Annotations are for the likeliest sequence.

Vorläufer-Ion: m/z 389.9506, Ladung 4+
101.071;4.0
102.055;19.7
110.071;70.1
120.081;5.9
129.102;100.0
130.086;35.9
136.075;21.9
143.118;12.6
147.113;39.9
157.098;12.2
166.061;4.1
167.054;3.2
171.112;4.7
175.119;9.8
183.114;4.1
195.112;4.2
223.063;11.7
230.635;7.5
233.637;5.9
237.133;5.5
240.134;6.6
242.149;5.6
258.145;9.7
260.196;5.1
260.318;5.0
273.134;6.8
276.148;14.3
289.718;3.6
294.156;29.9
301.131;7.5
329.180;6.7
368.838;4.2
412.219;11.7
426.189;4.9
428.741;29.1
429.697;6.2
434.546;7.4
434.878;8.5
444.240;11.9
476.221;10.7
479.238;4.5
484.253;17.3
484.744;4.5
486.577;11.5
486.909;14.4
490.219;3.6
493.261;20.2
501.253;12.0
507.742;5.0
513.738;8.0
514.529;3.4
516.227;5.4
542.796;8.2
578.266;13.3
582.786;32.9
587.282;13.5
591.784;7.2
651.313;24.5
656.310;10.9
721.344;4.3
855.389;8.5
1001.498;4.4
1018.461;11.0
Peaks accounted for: 147.113 (y1), 444.240 (y4), 1001.498 (y9), 501.253 (y9²⁺), 582.786 (y10²⁺), 651.313 (y11²⁺), 434.546 (y11³⁺), 486.577 (y13³⁺), 157.098 (b2), 130.086 (y1-NH3), 258.145 (y2-H2O), 329.180 (y3-H2O), 129.102 (a2), 237.133 (int VH), 273.134 (int HY-CO), 294.156 (int GVH), 301.131 (int HY), 102.055 (imm(E)), 110.071 (imm(H)), 136.075 (imm(Y)), 434.878 (y11³⁺ 13C), 486.909 (y13³⁺ 13C)
Likeliest peptide: VGVHYNASREPAEK
Estimated confidence: near certain, 99%
Modifications: none
Elemental formula: C67H105N21O22
Mass error: -0.6 ppm
Matched intensity: 60%
Bond coverage: 7 of 13
Observed mass: 1555.773 Da

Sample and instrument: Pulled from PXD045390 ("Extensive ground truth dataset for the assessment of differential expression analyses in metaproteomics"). The proteins were cleaved with trypsin. MS/MS on Orbitrap Exploris 480, fragmentation by HCD.